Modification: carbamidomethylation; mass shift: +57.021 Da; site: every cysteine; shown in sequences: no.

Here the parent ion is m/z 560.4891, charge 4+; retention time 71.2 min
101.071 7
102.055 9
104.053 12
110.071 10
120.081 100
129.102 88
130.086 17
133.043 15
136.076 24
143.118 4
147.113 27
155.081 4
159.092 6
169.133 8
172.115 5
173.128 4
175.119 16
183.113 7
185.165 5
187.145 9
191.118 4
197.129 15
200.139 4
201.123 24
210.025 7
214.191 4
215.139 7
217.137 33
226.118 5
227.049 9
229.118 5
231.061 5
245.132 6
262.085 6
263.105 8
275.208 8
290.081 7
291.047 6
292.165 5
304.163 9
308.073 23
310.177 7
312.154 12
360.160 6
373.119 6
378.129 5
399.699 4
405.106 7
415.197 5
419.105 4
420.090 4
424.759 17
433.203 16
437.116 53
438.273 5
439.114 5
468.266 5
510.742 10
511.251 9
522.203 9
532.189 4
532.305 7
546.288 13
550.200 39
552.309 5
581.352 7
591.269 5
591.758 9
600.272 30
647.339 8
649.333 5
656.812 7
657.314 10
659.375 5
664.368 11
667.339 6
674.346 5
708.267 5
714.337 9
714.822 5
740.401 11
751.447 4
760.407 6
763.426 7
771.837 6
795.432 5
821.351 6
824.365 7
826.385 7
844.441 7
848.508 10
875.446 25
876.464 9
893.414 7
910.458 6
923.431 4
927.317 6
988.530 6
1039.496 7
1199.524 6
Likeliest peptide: CM(+15.99)ELFDDICEDKDNYKK 0.99
Modified residues: oxidation on M2 | Formula: C93H143N23O35S3 | Calculated monoisotopic mass: 2237.9279 Da | Intensity explained: 59% | Cleavages seen: 15 of 16 | Protein match: Histidine kinase/HSP90-like ATPase domain-containing protein (DPMN_094843, A0A9D4L5F0) | Position in protein: 410-426 | Precursor neutral mass: 2237.927 Da | Residues the ladder does not order: C1-M2
Ion assignments: 102.055 is imm. E | 104.053 is imm. M | 120.081 is imm. F | 129.102 is y1-H2O | 130.086 is y1-NH3 | 133.043 is a1 | 136.076 is imm. Y | 147.113 is y1 | 201.123 is DI-CO internal | 229.118 is DI internal | 231.061 is DD internal | 262.085 is CE-CO internal | 275.208 is y2 | 290.081 is CE internal | 292.165 is YK internal | 304.163 is y7^3 | 308.073 is b2 | 373.119 is b3-CH4SO | 378.129 is FDD internal | 405.106 is CED internal | 419.105 is b3-H2O | 437.116 is b3 | 438.273 is y3 | 511.251 is y8-H2O^2 | 522.203 is a4 | 532.189 is b4-H2O | 550.200 is b4 | 552.309 is y4 | 591.269 is y9-H2O^2 | 591.758 is y9-NH3^2 | 600.272 is y9^2 | 649.333 is y5-H2O | 656.812 is y10^2 | 657.314 is y10^2 M+1 | 667.339 is y5 | 714.337 is y11^2 | 771.837 is y12^2 | 795.432 is y6 | 893.414 is y14-NH3^2 | 910.458 is y7 | 927.317 is b7 | 1039.496 is y8 | 1199.524 is y9

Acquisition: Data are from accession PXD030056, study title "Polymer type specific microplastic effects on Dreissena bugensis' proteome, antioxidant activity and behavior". Origin (species): Dreissena rostriformis bugensis. Recorded for this sample: material: digestive gland. Digested with trypsin. Instrument for these spectra: Q Exactive HF-X.